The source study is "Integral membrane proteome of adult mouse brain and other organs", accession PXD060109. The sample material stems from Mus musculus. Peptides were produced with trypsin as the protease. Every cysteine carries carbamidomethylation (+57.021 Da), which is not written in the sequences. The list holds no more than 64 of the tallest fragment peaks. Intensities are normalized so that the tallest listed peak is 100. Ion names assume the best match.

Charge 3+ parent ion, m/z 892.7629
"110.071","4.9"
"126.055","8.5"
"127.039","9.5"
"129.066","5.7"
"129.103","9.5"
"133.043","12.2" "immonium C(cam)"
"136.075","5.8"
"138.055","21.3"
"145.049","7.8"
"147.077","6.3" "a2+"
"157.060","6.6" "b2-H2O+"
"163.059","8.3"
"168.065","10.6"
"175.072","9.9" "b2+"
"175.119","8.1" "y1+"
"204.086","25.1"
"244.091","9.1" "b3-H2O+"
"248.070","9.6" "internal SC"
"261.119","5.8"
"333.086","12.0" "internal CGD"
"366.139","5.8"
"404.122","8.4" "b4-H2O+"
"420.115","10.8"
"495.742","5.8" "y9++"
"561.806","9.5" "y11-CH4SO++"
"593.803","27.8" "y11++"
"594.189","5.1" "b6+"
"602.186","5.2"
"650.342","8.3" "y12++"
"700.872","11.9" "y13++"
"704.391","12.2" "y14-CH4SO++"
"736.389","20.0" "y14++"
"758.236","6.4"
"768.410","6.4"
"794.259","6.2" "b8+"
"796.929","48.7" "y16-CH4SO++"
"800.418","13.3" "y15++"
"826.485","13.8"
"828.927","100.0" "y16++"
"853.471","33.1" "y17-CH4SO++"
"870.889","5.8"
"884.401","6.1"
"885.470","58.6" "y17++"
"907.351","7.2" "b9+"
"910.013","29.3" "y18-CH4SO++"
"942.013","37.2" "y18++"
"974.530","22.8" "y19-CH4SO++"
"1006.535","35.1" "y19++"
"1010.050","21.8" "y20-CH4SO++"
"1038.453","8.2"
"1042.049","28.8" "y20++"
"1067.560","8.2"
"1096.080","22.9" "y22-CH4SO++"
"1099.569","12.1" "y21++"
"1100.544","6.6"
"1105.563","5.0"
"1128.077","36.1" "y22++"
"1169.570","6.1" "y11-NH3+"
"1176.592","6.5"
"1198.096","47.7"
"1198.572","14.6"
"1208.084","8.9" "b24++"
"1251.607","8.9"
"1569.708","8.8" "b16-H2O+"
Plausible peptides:
* SSSCGDAELLGQATLPVGSPSRPM(ox)SR - 0.99
Modified residues: oxidation on M24
Chemical formula: C108H182N34O41S2
Theoretical neutral mass: 2675.2643 Da
Precursor mass error: +1.0 ppm
Bond coverage: 16 of 25
Protein: Phospholipid transfer protein C2CD2L (C2cd2l, Q80X80)
Residues: 356-381
Neutral mass: 2675.267 Da
Residues whose order the peaks leave open: S3-C4, P16-V17, G18-M24